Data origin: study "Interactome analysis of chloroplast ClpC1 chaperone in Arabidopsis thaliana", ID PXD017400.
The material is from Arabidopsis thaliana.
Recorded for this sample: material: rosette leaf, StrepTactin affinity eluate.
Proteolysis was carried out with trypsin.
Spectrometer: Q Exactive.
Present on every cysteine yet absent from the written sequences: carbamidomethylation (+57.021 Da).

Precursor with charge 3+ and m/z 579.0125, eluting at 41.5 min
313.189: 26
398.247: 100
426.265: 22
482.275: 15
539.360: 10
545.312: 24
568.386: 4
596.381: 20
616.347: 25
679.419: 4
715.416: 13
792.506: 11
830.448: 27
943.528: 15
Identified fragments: 398.247 y4 | 545.312 y5 | 616.347 y6 | 715.416 y7 | 830.448 y8 | 943.528 y9 | 313.189 b3 | 539.360 b5 | 596.381 b6 | 792.506 b8 | 568.386 a6
Putative peptide: IAQIIGPVLDVAFPPGK
Estimated confidence: near certain
Modified residues: none
Chemical formula: C83H135N19O21
Mass error: +4.4 ppm
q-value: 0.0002
Species: Arabidopsis thaliana
Measured neutral mass: 1734.016 Da